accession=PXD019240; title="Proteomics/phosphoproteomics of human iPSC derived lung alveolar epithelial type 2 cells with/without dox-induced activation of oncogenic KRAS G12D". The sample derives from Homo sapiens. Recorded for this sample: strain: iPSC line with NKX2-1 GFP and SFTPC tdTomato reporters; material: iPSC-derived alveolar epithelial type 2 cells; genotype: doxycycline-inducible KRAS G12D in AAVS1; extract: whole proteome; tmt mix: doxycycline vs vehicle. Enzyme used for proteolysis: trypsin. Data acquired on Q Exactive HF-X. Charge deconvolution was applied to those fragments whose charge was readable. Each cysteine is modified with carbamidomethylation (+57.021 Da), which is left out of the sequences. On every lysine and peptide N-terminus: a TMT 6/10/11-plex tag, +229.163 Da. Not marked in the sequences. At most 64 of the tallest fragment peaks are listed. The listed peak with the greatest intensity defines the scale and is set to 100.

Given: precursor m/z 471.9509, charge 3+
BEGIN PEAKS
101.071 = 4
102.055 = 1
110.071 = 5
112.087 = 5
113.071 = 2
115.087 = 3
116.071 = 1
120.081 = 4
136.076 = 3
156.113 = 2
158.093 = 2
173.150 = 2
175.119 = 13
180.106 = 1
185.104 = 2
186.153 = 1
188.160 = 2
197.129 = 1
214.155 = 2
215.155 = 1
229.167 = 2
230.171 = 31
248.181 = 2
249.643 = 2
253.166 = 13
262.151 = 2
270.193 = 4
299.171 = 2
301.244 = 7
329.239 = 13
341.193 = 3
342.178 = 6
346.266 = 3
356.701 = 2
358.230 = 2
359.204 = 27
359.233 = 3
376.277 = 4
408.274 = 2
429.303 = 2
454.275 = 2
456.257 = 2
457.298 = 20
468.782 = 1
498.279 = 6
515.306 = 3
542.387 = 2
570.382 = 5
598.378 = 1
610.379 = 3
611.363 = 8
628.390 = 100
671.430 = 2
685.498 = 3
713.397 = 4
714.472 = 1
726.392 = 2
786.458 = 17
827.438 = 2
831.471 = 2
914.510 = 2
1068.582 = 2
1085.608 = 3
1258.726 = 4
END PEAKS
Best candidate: VQLTDIRPSR - 0.99
Mods: only the fixed ones | Monoisotopic mass: 1412.8303 Da | Mass error: +0.4 ppm | Matched intensity: 77% | Bonds covered: 9 of 9 | Protein's organism: Homo sapiens | Measured neutral mass: 1412.831 Da | Residues the ladder does not order: none
Fragment annotation: y1 +R at 175.119, y2 +S at 262.151, y3 +P at 359.204, y3^2+ at 180.106, y4 +R at 515.306, y5 +I at 628.390, y9 at 1085.608, b1 +V at 329.239, b2 +Q at 457.298, b3 +L at 570.382, b4 +T at 671.430, b5 +D at 786.458, y1-NH3 at 158.093, y3-H2O at 341.193, y3-NH3 at 342.178, y4-NH3 at 498.279, y4-NH3^2+ at 249.643, y5-H2O at 610.379, y5-NH3 at 611.363, y6-NH3 at 726.392, y7-NH3 at 827.438, y9-NH3 at 1068.582, a1 at 301.244, a2 at 429.303, a3 at 542.387, internal IR at 270.193, internal IRPS at 454.275, imm Q at 101.071, imm R-NH3 at 112.087, tag ion at 230.171